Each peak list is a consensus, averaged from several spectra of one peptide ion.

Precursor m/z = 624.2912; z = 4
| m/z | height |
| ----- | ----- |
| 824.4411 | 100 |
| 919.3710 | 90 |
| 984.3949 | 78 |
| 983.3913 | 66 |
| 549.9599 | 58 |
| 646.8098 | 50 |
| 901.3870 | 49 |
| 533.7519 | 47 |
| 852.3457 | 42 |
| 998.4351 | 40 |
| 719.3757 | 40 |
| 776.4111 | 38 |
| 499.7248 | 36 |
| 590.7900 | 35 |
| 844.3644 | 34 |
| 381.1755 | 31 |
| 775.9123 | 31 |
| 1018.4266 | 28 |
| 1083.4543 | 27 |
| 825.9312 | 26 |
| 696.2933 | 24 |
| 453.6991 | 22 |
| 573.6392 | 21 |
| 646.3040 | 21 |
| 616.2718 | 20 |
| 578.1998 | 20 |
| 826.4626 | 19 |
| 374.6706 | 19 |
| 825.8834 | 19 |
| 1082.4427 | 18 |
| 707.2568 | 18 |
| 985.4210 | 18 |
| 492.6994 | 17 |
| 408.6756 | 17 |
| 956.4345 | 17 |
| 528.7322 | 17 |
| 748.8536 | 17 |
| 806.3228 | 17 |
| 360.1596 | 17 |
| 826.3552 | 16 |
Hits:
  PISGGIPHC[Carbamidomethyl]FPQ[Deamidated]FGPGPMQQHGF | 90%
Elemental formula: C114H160N30O30S2
Monoisotopic mass: 2493.1358 Da
Explained intensity: 26%
Order not fixed by the main ion series: P1-I6, P7-F10, P11-Q12, F13-G14, P17-M18, H21-F23
Fragment annotation: 646.8098 (b12²⁺), 901.3870 (y8), 533.7519 (b10²⁺), 998.4351 (y9), 499.7248 (y9²⁺), 844.3644 (y7), 616.2718 (y5), 825.8834 (b16²⁺), 985.4210 (y17²⁺), 748.8536 (b14²⁺), 360.1596 (y3)

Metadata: The sample material stems from Zea mays. The spectra were recorded with CID fragmentation.